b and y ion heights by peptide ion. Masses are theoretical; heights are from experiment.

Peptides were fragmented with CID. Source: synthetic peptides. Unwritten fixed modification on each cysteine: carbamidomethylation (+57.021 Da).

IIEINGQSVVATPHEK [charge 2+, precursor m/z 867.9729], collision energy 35
276.155,5 (y2);
356.218,15 (b3);
413.214,14 (y3);
469.302,98 (b4);
484.264,5 (y9++);
510.267,88 (y4);
548.293,8 (y10++);
576.804,13 (y11++);
583.345,5 (b5);
611.315,30 (y5);
640.366,21 (b6);
682.352,45 (y6);
690.367,10 (y13++);
730.399,5 (b14++);
754.889,100 (y14++);
768.425,16 (b7);
781.420,67 (y7);
811.431,25 (y15++);
880.489,8 (y8);
954.525,6 (b9);
967.521,30 (y9);
1053.594,10 (b10);
1095.579,20 (y10);
1124.631,94 (b11);
1152.601,31 (y11);
1225.679,13 (b12);
1266.644,31 (y12);
1322.731,5 (b13);
1379.728,8 (y13);
1459.790,18 (b14);
1508.770,4 (y14);
1588.833,8 (b15)

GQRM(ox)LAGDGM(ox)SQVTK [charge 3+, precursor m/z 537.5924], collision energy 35
147.113,1 (y1);
171.598,1 (b3++);
174.118,1 (y3++);
186.087,3 (b2);
238.147,1 (y4++);
245.116,2 (b4++);
248.160,36 (y2);
281.663,4 (y5++);
301.658,13 (b5++);
337.176,96 (b6++);
342.188,5 (b3);
347.229,19 (y3);
355.181,7 (y6++);
365.687,15 (b7++);
383.692,22 (y7++);
423.200,42 (b8++);
441.205,27 (y8++);
451.711,23 (b9++);
469.716,56 (y9++);
475.287,19 (y4);
489.224,18 (b4);
505.235,40 (y10++);
561.777,2 (y11++);
562.320,56 (y5);
568.745,11 (b11++);
602.308,27 (b5);
632.774,20 (b12++);
635.294,3 (y12++);
673.345,92 (b6);
682.308,61 (b13++);
709.355,24 (y6);
713.345,21 (y13++);
730.366,18 (b7);
732.832,55 (b14++);
766.376,49 (y7);
777.374,2 (y14++);
845.393,16 (b8);
881.403,17 (y8);
902.415,4 (b9);
938.425,100 (y9);
1009.462,8 (y10);
1049.450,1 (b10);
1122.546,1 (y11);
1136.482,1 (b11)

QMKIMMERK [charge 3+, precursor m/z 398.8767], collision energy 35
147.113,4 (y1);
152.111,26 (y2++);
194.604,1 (b3++);
251.146,1 (b4++);
260.106,2 (b2);
282.152,11 (y4++);
303.214,17 (y2);
316.667,2 (b5++);
347.672,19 (y5++);
382.187,8 (b6++);
388.201,9 (b3);
404.214,12 (y6++);
432.257,26 (y3);
446.708,4 (b7++);
468.262,26 (y7++);
501.285,2 (b4);
524.759,100 (b8++);
533.782,19 (y8++);
563.297,34 (y4);
632.326,2 (b5);
694.337,4 (y5);
763.366,1 (b6);
807.422,1 (y6);
892.409,1 (b7)